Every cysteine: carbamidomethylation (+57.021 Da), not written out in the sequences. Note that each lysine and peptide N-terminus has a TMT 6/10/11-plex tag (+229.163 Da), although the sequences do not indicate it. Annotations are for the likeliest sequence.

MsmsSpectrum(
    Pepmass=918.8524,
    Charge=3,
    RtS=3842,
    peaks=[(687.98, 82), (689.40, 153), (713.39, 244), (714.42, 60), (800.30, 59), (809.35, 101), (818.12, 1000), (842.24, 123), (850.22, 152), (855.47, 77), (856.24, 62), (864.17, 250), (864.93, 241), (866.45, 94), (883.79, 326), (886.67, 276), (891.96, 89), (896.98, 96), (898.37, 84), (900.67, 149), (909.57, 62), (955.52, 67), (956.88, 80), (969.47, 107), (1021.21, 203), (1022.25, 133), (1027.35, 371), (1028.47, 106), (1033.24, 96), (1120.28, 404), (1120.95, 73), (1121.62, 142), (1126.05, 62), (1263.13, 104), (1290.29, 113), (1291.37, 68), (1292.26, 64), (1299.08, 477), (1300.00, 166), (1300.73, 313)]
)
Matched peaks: 1027.35 [y7]; 818.12 [y10 2+]; 956.88 [y12 2+]; 1021.21 [y13 2+]; 713.39 [b4]; 842.24 [b5]; 1120.28 [b7]; 864.17 [b10 2+]; 969.47 [b12 2+]; 1033.24 [b13 2+]; 1126.05 [b15 2+]; 800.30 [y5-NH3]; 866.45 [y11-H2O 2+]; 855.47 [b10-H2O 2+]; 689.40 [y4 or b13 3+]; 714.42 [b4 iso1]; 1028.47 [y7 iso1]
Top candidate: VRIDEYDYSKPIQGQQK (prob. 90%)
Modifications: only the fixed ones; Chemical formula: C115[13C]12H203N28[15N]3O36; Mass error: +1.2 ppm; Share of listed intensity explained: 50%; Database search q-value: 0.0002; Residues the ladder does not order: V1-D4, Y6-D7, Y8-K10, P11-I12, G14-Q15, Q16-K17

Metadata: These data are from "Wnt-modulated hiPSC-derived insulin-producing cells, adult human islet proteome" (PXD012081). Sampled organism(s): Homo sapiens. Conditions of this sample: run type: fraction series; material: hiPSC-derived pancreatic endocrine cells and adult pancreatic islets (mixed in TMT pool); extract: basic pH reversed-phase peptide fraction. The enzyme used for digestion was trypsin. How were the spectra acquired? On Orbitrap Fusion, using CID. MS2 resolution: low (0.5 m/z tolerance).